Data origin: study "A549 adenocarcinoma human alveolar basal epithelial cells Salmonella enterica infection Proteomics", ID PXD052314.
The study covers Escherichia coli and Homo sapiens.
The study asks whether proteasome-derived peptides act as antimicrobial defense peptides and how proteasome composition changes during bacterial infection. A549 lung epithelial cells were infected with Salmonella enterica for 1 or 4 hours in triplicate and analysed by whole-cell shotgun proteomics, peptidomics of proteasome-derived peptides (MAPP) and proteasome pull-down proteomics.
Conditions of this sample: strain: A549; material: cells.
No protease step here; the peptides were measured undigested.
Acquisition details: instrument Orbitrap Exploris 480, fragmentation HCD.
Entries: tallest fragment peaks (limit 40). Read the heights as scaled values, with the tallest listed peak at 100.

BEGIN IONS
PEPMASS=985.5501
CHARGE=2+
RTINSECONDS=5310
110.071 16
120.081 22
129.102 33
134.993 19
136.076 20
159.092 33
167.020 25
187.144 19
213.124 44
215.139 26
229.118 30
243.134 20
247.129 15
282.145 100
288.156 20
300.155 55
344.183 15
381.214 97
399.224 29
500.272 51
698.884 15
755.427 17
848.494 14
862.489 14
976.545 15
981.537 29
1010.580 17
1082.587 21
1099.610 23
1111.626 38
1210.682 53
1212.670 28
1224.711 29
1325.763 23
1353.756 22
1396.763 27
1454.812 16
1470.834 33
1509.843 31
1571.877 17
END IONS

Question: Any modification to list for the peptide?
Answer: Yes. Present: acetylation on the N-terminus.

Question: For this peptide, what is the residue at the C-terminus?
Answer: Valine, V.

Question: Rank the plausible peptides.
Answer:
  [+42.0106]-AVSVTPIRDTKWLTLEV 99%

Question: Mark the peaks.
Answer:
ion	m/z
immonium W	159.092
internal LT-CO	187.144
b2	213.124
internal LT	215.139
y2-H2O	229.118
internal LE	243.134
y2	247.129
b3-H2O	282.145
internal SVT	288.156
b3	300.155
internal TLE	344.183
b4-H2O	381.214
b4	399.224
b5	500.272
b12++	698.884
b13++	755.427
b8-H2O	848.494
b15++	862.489
precursor-H2O++	976.545
b9	981.537
b10	1082.587
b11	1210.682
b12	1396.763
y12	1470.834
b13	1509.843
y13	1571.877

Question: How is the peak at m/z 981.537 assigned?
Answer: Peak m/z 981.537 -> b9: the first 9 residues (AVSVTPIRD), charge 1+.

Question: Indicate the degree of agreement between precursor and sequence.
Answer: The error is -1.4 ppm, given a calculated m/z of 985.5515.

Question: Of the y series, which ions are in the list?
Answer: y2, y12 and y13.